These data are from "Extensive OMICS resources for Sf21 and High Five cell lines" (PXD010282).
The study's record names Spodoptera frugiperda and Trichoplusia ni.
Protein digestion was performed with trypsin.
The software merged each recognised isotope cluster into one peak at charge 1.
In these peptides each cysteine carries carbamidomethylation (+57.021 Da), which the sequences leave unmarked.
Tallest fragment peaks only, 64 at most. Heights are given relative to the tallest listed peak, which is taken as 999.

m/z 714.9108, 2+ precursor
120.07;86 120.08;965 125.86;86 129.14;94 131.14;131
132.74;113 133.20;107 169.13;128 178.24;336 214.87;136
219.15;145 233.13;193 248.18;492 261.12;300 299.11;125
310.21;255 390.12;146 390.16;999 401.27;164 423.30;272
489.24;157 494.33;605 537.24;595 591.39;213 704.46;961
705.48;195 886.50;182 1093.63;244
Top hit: PVLLAPIPYEFVA - 99%
Modifications: none
Chemical formula: C72H109N13O17
Calculated monoisotopic mass: 1427.8064 Da
Precursor mass error: +0.4 ppm
Intensity explained: 57%
Bonds covered: 5 of 12
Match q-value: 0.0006
Order taken from the database: P1-L3, I7-E10, F11-A13
Matched peaks:
mz,ion
390.16,int. PYE
120.08,Imm-F
494.33,b5
537.24,int. PYEF
261.12,int. PY
423.30,b4
310.21,b3
1093.63,b10
591.39,b6
233.13,int. PY-CO
169.13,a2